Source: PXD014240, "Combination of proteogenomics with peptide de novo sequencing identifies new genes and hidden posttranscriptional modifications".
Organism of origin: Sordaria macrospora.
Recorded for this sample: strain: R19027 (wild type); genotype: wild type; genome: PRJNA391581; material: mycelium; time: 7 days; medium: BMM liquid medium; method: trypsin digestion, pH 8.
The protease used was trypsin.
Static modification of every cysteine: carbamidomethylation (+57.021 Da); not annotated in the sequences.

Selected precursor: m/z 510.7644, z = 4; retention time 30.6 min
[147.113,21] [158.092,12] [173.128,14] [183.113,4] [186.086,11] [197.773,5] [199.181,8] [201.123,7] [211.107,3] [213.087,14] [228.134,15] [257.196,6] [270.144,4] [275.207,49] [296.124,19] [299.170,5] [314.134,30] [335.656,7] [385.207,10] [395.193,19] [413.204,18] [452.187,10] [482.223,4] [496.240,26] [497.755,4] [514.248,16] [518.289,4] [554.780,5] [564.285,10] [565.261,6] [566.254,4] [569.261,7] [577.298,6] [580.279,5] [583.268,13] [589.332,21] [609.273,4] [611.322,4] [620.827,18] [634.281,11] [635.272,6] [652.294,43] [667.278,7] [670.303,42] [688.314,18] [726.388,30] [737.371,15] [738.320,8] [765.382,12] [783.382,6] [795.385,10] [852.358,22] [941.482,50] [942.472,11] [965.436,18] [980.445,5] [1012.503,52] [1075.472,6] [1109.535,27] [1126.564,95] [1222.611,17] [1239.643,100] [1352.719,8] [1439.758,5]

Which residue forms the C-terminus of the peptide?
Lysine, i.e. K.

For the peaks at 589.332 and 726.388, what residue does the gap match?
Taking the difference yields 137.056, in agreement with histidine (H), residue mass 137.059.

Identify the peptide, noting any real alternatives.
PDTVTSSILNASQHAQDKK
Est. probability: 0.99

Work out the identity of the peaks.
y1 at 147.11 | internal NA-28 at 158.09 | internal TV-28 at 173.13 | internal TV-18 at 183.11 | internal NA at 186.09 | internal TV at 201.12 | b2 at 213.09 | internal LN at 228.13 | y2-18 at 257.20 | y2 at 275.21 | b3-18 at 296.12 | internal LNA at 299.17 | b3 at 314.13 | a4 at 385.21 | b4-18 at 395.19 | b4 at 413.20 | internal HAQD at 452.19 | b5-18 at 496.24 | y9-18^2 at 497.76 | b5 at 514.25 | y4 at 518.29 | y10-18^2 at 554.78 | b6-18 at 583.27 | y5 at 589.33 | y11-18^2 at 611.32 | b7-18 at 670.30 | b7 at 688.31 | y6 at 726.39 | b8-18 at 783.38 | y8 at 941.48 | y10-17 at 1109.54 | y10 at 1126.56 | y11-17 at 1222.61 | y11 at 1239.64 | y12 at 1352.72 | y13 at 1439.76